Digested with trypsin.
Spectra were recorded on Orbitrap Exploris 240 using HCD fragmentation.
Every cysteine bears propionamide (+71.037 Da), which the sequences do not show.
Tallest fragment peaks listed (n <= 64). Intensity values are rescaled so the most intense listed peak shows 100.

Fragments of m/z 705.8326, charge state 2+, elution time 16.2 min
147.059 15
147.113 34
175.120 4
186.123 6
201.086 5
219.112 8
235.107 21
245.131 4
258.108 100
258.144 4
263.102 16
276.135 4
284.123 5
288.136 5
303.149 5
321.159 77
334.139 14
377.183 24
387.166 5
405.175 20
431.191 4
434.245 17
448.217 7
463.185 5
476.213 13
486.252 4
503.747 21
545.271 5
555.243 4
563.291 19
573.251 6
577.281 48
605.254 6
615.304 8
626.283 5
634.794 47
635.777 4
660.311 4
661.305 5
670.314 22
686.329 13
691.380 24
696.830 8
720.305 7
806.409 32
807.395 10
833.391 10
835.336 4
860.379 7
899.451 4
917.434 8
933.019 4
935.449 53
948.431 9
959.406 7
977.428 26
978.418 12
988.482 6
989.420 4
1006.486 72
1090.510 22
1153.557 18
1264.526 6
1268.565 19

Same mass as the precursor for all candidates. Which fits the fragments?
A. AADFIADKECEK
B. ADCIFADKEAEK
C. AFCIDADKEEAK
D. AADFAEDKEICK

Answer D: AADFAEDKEICK.

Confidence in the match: 99%
Fragment annotation:
147.113,y1+
321.159,y2+
434.245,y3+
563.291,y4+
691.380,y5+
806.409,y6+
935.449,y7+
1006.486,y8+
503.747,y8++
1153.557,y9+
577.281,y9++
634.794,y10++
670.314,y11++
258.108,b3+
405.175,b4+
476.213,b5+
605.254,b6+
977.428,b9+
1090.510,b10+
303.149,y2-H2O+
545.271,y4-H2O+
917.434,y7-H2O+
988.482,y8-H2O+
626.283,y10-NH3++
661.305,y11-H2O++
387.166,b4-H2O+
959.406,b9-H2O+
377.183,a4+
448.217,a5+
696.830,prec-H2O++
201.086,internal AE
219.112,internal FA
235.107,internal DF-CO
258.144,internal KE
263.102,internal DF
288.136,internal IC
334.139,internal ADF
463.185,internal DFAE
486.252,internal DKEI